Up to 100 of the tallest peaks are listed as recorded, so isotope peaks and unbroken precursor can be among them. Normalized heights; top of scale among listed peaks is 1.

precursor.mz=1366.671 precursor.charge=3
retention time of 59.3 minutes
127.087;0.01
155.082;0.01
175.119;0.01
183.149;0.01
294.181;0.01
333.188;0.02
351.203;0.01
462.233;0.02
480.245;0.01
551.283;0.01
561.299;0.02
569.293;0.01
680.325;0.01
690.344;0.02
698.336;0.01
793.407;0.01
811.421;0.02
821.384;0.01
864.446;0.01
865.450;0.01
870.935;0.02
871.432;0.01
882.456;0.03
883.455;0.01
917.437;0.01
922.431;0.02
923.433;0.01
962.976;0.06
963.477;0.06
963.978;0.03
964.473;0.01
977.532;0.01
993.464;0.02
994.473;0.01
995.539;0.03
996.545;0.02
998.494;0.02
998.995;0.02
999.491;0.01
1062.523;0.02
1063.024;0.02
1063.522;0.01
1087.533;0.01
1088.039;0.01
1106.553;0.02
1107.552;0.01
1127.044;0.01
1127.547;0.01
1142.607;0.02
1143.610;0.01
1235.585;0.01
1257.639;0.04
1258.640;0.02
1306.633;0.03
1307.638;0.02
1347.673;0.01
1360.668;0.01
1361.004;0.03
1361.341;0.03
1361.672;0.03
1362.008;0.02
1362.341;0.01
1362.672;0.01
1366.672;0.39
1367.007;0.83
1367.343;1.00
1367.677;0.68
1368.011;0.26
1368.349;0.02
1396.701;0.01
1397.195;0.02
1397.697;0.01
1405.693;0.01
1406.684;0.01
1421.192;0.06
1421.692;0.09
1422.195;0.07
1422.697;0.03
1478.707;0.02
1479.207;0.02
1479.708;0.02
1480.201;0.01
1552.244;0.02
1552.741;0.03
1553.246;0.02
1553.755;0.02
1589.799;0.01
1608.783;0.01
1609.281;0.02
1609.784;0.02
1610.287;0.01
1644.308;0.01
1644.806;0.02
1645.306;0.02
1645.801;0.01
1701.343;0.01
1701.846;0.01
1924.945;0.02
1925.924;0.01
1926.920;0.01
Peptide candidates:
#1 GPLTEAELALFDPFSKEEGAAPSPTHVAELATMEVESAR: almost certain
Mods: none | Monoisotopic mass: 4096.9939 Da | Cleavages seen: 26 of 38 | Protein: Sorting nexin-15 (SNX15, Q9NRS6) | Protein positions: 205-243 | Organism: Homo sapiens | Measured neutral mass: 4096.991 Da | Order not shown by the fragments: L3-A6, P13-E17, G19-A20, P22-S23, P24-H26, S37-A38
Interpreted peaks:
127.087: a2
155.082: b2
175.119: y1
333.188: y3
351.203: b4-H2O
462.233: y4
480.245: b5-H2O
551.283: b6-H2O
561.299: y5
569.293: b6
680.325: b7-H2O
690.344: y6
698.336: b7
793.407: b8-H2O
811.421: b8
821.384: y7
864.446: b9-H2O
865.450: b9-H2O M+1
870.935: y16²⁺
871.432: y16²⁺ M+1
882.456: b9
883.455: b9 M+1
922.431: y8
923.433: y8 M+1
962.976: y18²⁺
963.477: y18²⁺ M+1
963.978: y18²⁺ M+2
964.473: y18²⁺ M+3
977.532: b10-H2O
993.464: y9
994.473: y9 M+1
995.539: b10
996.545: b10 M+1
998.494: y19²⁺
998.995: y19²⁺ M+1
999.491: y19²⁺ M+2
1062.523: y21²⁺
1063.024: y21²⁺ M+1
1063.522: y21²⁺ M+2
1087.533: b21²⁺
1088.039: b21²⁺ M+1
1106.553: y10
1107.552: y10 M+1
1127.044: y22²⁺
1127.547: y22²⁺ M+1
1142.607: b11
1143.610: b11 M+1
1235.585: y11
1257.639: b12
1258.640: b12 M+1
1306.633: y12
1307.638: y12 M+1
1347.673: y38³⁺
1360.668: parent-H2O³⁺
1361.004: parent-H2O³⁺ M+1
1361.341: parent-H2O³⁺ M+2
1361.672: parent-H2O³⁺ M+3
1366.672: parent³⁺
1367.007: parent³⁺ M+1
1367.343: parent³⁺ M+2
1367.677: parent³⁺ M+3
1396.701: b27²⁺
1397.195: b27²⁺ M+1
1397.697: b27²⁺ M+2
1405.693: y13
1421.192: y27²⁺
1421.692: y27²⁺ M+1
1422.195: y27²⁺ M+2
1422.697: y27²⁺ M+3
1478.707: y28²⁺
1479.207: y28²⁺ M+1
1479.708: y28²⁺ M+2
1480.201: y28²⁺ M+3
1552.244: y29²⁺
1552.741: y29²⁺ M+1
1553.246: y29²⁺ M+2
1553.755: y29²⁺ M+3
1608.783: y30²⁺
1609.281: y30²⁺ M+1
1609.784: y30²⁺ M+2
1610.287: y30²⁺ M+3
1644.308: y31²⁺
1644.806: y31²⁺ M+1
1645.306: y31²⁺ M+2
1645.801: y31²⁺ M+3
1924.945: y18

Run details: Source species: Homo sapiens. Protein digestion was performed with trypsin. Fragmentation used: HCD.